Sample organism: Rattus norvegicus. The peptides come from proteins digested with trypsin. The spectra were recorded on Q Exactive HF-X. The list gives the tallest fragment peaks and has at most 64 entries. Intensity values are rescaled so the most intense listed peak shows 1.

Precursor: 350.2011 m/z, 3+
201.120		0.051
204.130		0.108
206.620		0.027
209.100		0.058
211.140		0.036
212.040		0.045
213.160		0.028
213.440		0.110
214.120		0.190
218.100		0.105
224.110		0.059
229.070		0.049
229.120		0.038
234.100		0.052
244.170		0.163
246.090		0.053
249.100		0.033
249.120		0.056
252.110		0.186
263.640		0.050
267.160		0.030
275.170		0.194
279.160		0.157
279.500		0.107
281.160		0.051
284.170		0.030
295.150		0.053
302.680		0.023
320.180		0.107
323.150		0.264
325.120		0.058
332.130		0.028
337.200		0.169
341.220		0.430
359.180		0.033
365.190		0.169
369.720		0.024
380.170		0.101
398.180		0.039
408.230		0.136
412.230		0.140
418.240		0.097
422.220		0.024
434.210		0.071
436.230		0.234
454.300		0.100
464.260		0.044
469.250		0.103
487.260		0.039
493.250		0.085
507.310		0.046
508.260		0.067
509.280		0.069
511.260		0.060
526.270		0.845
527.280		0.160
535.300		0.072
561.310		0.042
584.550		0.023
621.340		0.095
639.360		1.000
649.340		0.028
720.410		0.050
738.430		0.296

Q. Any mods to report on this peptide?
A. No modifications to list.

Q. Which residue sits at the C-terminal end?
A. It is lysine (K).

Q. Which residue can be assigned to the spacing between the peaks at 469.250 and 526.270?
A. Peak-to-peak difference 57.020; matches glycine (G), residue mass 57.021.

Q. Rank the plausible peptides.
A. NVPVIGGHAGK
Confidence: 99%

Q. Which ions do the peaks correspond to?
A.
  206.620 y4²⁺
  213.160 int VI
  214.120 b2
  252.110 int GGH
  263.640 y6²⁺
  275.170 y3
  320.180 y7²⁺
  365.190 int IGGH
  369.720 y8²⁺
  412.230 y4
  418.240 y9²⁺
  469.250 y5
  526.270 y6
  561.310 int PVIGGH
  639.360 y7
  738.430 y8

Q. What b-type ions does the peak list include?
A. b2.

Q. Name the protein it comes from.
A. Malate dehydrogenase, mitochondrial (Mdh2, P04636), residues 193 to 203; the same sequence is also encoded elsewhere (other genes: 1).